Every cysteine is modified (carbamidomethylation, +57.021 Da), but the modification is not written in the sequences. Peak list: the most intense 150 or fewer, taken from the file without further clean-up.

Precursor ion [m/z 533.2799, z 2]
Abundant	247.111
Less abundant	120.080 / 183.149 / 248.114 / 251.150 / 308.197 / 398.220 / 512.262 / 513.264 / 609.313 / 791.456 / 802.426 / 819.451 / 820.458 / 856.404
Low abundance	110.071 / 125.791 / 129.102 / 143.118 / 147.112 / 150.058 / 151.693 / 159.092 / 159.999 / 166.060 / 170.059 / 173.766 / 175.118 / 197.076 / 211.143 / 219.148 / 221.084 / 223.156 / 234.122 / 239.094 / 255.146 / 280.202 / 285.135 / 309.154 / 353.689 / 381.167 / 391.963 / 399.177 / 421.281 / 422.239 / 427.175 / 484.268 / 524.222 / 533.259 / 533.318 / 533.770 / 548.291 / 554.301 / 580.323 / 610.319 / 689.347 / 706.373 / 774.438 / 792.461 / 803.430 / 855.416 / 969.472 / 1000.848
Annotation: 110.07 Imm-H; 120.08 Imm-F; 150.06 y1+; 183.15 PL-CO internal; 211.14 PL internal; 223.16 a2+; 247.11 y2+; 248.11 y2+ iso1; 251.15 b2+; 285.14 HF internal; 308.20 PPL internal; 309.15 NPP internal; 353.69 b6++; 398.22 b3+; 399.18 HFN internal; 422.24 NPPL internal; 484.27 a4+; 512.26 b4+; 513.26 b4+ iso1; 554.30 y5+; 609.31 b5+; 610.32 b5+ iso1; 689.35 b6-NH3+; 706.37 b6+; 791.46 a7+; 792.46 a7+ iso1; 802.43 b7-NH3+; 803.43 b7-NH3+ iso1; 819.45 b7+; 820.46 b7+ iso1
Interpretation: IHFNPPLPM (near certain)
Elemental formula: C51H76N12O11S
Error: -2.3 ppm
Cleavages seen: 7 of 8
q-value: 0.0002
Source protein: Amine oxidase [flavin-containing] B (MAOB, P27338)
Cleavage: one end was not made by the enzyme
Stretches of unproven order: I1-H2

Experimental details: The sample was sourced from Homo sapiens. Experimental condition: material: retinal pigment epithelium, organelle-enriched fraction; clinical group: no AMD (Minnesota Grading System stage 1). Peptides were produced with trypsin as the protease. MS used: Orbitrap Fusion Lumos.